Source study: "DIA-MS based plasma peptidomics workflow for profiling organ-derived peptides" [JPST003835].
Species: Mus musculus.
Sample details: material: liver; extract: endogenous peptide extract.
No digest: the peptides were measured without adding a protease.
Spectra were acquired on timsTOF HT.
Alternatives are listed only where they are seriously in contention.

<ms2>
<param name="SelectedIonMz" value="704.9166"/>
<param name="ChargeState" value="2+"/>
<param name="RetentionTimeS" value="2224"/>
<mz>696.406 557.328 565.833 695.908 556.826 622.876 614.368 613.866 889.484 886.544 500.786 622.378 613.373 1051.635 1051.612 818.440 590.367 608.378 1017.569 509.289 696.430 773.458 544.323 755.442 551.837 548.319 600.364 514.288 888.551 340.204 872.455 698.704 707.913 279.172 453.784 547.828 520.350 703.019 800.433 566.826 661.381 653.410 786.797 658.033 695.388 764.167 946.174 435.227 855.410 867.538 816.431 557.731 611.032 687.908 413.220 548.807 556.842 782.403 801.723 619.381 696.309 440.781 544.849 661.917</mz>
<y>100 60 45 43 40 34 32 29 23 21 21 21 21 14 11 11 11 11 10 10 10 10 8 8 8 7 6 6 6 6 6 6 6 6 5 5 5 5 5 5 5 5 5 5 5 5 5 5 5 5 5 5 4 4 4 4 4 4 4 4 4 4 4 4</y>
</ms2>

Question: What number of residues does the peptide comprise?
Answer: Peptide length = 12 residues.

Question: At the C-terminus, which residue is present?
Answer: Residue: phenylalanine (F).

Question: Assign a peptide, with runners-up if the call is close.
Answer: QTKPSYLAKLIF
Confidence: secure, 99%

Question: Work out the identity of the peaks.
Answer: y2+ at 279.17 | b3-H2O+ at 340.20 | internal SYLA at 435.23 | b9-NH3++ at 500.79 | b9++ at 509.29 | y4+ at 520.35 | b10-H2O++ at 556.83 | b10-NH3++ at 557.33 | b10++ at 565.83 | y10++ at 590.37 | b11-H2O++ at 613.37 | b11-NH3++ at 613.87 | b11-NH3++ 13C at 614.37 | b11++ at 622.38 | precursor-H2O++ at 695.91 | precursor-NH3++ at 696.41 | b7-H2O+ at 800.43 | b7+ at 818.44 | y7+ at 867.54 | b8-NH3+ at 872.46 | b8+ at 889.48 | b9+ at 1017.57 | y9+ at 1051.61

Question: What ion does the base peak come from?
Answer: m/z 696.406 is due to precursor-NH3++, that is, the whole peptide after loss of ammonia.

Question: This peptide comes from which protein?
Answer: Ras GTPase-activating-like protein IQGAP2 (Iqgap2, Q3UQ44), residues 893 to 904.